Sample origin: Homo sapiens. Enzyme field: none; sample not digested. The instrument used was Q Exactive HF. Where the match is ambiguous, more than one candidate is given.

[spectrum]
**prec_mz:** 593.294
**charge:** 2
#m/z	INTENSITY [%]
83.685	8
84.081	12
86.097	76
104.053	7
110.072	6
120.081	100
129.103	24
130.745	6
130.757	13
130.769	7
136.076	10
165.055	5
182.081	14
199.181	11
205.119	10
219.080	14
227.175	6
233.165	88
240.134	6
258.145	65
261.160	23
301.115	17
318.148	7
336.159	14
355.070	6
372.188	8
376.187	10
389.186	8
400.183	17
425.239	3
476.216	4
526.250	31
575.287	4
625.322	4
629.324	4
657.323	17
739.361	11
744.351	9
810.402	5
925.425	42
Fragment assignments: {"182.08": "y1+ +Y", "526.25": "y4+ +KES", "625.32": "y5+ +V", "739.36": "y6+ +N", "810.40": "y7+ +A", "925.43": "y8+ +D", "261.16": "b2+ +FL", "376.19": "b3+ +D", "233.17": "a2+", "240.13": "internal KE-H2O", "258.15": "internal KE", "301.12": "internal DAN", "400.18": "internal DANV", "84.08": "Imm-K-NH3", "86.10": "Imm-L/I", "120.08": "Imm-F", "136.08": "Imm-Y"}
Putative IDs:
1) FLDANVKESY (confident, 99%)
PTMs: none; Molecular formula: C54H80N12O18; Monoisotopic mass: 1184.5714 Da; Share of listed intensity explained: 73%; Bonds covered: 6 of 9; Residues the ladder does not order: F1-L2, K7-S9